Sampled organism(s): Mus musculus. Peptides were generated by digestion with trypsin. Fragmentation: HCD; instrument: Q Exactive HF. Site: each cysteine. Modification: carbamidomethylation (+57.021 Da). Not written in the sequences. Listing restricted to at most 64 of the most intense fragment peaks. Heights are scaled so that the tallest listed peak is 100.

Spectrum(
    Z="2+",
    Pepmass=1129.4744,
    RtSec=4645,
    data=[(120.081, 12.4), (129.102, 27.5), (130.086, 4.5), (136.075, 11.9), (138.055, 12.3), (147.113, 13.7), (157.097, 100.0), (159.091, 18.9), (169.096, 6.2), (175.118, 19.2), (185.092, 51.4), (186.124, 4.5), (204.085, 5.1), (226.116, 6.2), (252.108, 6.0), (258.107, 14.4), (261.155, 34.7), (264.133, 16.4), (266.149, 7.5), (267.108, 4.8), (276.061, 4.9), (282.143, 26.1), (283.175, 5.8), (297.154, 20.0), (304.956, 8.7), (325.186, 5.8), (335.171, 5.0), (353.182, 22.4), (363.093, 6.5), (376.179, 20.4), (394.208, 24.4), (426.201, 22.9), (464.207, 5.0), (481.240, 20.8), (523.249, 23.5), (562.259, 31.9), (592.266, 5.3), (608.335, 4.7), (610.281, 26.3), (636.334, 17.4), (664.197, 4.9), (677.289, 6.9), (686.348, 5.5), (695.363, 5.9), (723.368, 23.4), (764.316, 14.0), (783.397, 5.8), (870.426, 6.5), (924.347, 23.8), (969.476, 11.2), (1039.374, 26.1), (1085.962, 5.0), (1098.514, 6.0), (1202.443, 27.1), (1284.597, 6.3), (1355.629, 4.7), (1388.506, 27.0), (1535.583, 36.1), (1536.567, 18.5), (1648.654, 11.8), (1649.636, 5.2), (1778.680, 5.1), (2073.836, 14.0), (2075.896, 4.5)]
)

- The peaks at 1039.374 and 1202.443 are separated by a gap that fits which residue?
  Observed 163.069, residue mass 163.063, matched to tyrosine (Y).

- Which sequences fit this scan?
  1. SPPAQEIFWYDCSDWDNK, probability 99%

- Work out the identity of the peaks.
  y1 = 147.113; y2 = 261.155; y3 = 376.179; y4 = 562.259; y5 = 677.289; y6 = 764.316; y7 = 924.347; y8 = 1039.374; y9 = 1202.443; y10 = 1388.506; y11 = 1535.583; y12 = 1648.654; y16 = 2073.836; y17^2 = 1085.962; b2 = 185.092; b3 = 282.143; b4 = 353.182; b5 = 481.240; b6 = 610.281; b7 = 723.368; b8 = 870.426; y1-H2O = 129.102; y1-NH3 = 130.086; b3-H2O = 264.133; b4-H2O = 335.171; b5-NH3 = 464.207; b6-H2O = 592.266; a2 = 157.097; a4 = 325.186; internal PA = 169.096; internal QE = 258.107; internal PPA = 266.149; internal DC = 276.061; internal PAQ = 297.154; internal DCS = 363.093; internal PPAQ = 394.208; internal PPAQE = 523.249; internal PPAQEI = 636.334; internal PAQEIF = 686.348; Imm-F = 120.081; Imm-Y = 136.075; Imm-W = 159.091

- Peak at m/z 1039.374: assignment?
  m/z 1039.374 is labelled y8, which refers to the last 8 residues (DCSDWDNK), charge 1+.

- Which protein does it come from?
  Origin recognition complex subunit 1 (Orc1, Q9Z1N2), residues 105 to 122.